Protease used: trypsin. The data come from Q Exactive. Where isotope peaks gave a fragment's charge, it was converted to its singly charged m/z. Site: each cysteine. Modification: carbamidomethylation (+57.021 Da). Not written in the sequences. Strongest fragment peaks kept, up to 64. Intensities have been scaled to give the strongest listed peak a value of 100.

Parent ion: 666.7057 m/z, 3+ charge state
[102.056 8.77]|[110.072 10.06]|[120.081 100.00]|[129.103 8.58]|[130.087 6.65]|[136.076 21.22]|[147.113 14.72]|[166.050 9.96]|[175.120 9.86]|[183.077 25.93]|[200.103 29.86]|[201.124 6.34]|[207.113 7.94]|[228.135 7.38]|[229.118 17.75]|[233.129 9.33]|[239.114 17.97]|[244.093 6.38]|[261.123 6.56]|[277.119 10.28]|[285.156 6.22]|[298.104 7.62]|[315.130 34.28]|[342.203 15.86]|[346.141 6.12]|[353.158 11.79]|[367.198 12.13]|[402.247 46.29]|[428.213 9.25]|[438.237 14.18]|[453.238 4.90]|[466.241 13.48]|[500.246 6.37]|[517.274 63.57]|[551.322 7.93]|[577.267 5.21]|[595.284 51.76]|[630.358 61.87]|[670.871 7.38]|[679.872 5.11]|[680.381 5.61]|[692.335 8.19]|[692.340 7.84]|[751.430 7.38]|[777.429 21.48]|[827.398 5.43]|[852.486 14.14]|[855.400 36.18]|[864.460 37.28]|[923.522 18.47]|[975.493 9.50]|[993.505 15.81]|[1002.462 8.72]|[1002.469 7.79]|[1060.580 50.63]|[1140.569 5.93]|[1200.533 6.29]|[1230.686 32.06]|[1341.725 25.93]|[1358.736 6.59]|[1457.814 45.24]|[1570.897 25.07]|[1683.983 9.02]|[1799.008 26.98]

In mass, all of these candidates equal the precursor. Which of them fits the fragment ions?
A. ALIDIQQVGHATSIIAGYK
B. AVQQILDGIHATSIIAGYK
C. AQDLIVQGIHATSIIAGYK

C

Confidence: 99%
Marked peaks:
147.113 → y1
367.198 → y3
438.237 → y4
551.322 → y5
751.430 → y7
852.486 → y8
923.522 → y9
1060.580 → y10
1230.686 → y12
1358.736 → y13
679.872 → y13²⁺
1457.814 → y14
1570.897 → y15
1683.983 → y16
1799.008 → y17
200.103 → b2
315.130 → b3
428.213 → b4
129.103 → y1-H2O
130.087 → y1-NH3
1341.725 → y13-NH3
670.871 → y13-H2O²⁺
183.077 → b2-NH3
298.104 → b3-NH3
201.124 → SI internal
228.135 → VQ internal
229.118 → DL internal
244.093 → QD internal
285.156 → VQG internal
342.203 → DLI internal
110.072 → H immonium
136.076 → Y immonium